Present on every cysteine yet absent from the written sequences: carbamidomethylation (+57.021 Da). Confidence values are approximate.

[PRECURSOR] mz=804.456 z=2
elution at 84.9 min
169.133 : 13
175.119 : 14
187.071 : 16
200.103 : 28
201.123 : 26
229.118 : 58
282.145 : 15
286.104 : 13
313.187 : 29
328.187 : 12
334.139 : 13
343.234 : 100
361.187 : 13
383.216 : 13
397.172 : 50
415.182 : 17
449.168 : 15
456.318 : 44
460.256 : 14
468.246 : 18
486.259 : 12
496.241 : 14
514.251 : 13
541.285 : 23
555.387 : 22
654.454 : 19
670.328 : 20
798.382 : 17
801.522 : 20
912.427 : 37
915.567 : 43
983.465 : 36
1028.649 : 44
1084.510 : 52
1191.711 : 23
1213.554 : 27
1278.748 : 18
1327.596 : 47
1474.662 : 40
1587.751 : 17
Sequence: IDTSYLNFVVLPVK
Probability: 0.99
Molecular formula: C77H122N16O21
Calculated mass: 1606.8970 Da
Bond coverage: 10 of 13
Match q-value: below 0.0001
Organism: Entamoeba histolytica
Ion assignments: a2 at 201.123, b2 at 229.118, y3 at 343.234, int NFV at 361.187, y4 at 456.318, int NFVV at 460.256, y5 at 555.387, y6 at 654.454, y7 at 801.522, y8 at 915.567, y9 at 1028.649, y10 at 1191.711, y11 at 1278.748
Apparently also in the isolation window: EGLDVIAQLFNETANQEGTHAR (3+, m/z 805.06): y1 at 175.119, b2 at 187.071, y3 at 383.216, b4 at 415.182, b5 at 514.251, y5 at 541.285, y6 at 670.328, y7 at 798.382, y8 at 912.427, y9 at 983.465, y10 at 1084.510, y11 at 1213.554, y12 at 1327.596, y13 at 1474.662, y14 at 1587.751

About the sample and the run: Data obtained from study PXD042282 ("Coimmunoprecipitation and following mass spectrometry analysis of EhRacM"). The sample was sourced from Entamoeba histolytica HM-1:IMSS. Sample details: strain: HM-1:IMSS; material: trophozoites; genotype: HA-EhRacM overexpression; treatment: DSP crosslinking; medium: BIS medium; extract: anti-HA co-immunoprecipitation eluate. Proteolysis was carried out with trypsin. MS instrument: Orbitrap Fusion Lumos.